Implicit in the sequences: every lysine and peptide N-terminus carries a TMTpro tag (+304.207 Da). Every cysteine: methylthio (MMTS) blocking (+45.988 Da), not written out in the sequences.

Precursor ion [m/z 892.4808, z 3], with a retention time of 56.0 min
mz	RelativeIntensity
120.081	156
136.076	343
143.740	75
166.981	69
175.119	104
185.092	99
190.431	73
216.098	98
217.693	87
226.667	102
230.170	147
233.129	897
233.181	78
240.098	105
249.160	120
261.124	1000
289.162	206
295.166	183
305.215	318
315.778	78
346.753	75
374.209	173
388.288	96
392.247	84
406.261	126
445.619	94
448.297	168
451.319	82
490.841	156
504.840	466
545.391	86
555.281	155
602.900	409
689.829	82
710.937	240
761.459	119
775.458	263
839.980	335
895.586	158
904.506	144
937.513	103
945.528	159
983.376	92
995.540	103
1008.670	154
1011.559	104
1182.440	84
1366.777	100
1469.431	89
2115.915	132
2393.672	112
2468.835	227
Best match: TGKIPVTDEEQTNVPYIY
Certainty: secure
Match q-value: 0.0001
Protein: Thioredoxin reductase 1, cytoplasmic (TXNRD1, Q16881)
Taxon: Homo sapiens
Cleavage: one end was not made by the enzyme
Fragment assignments: 504.840 b4^2, 602.900 b6^2, 136.076 immonium Y, 839.980 b10^2, 305.215 whole tag, 775.458 b9^2, 710.937 b8^2, 295.166 y2, 374.209 internal PYI, 448.297 b3^2, 945.528 b12-18^2, 895.586 b3, 555.281 y4, 1008.670 b4, 406.261 b1, 1011.559 b13^2

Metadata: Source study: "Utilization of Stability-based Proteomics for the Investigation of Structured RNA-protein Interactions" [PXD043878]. In terms of species, the sample is from Homo sapiens. Recorded for this sample: strain: LNCaP; material: nuclear lysate. The sample was digested using trypsin. The spectra come from Orbitrap Exploris 480, and fragmentation was by HCD.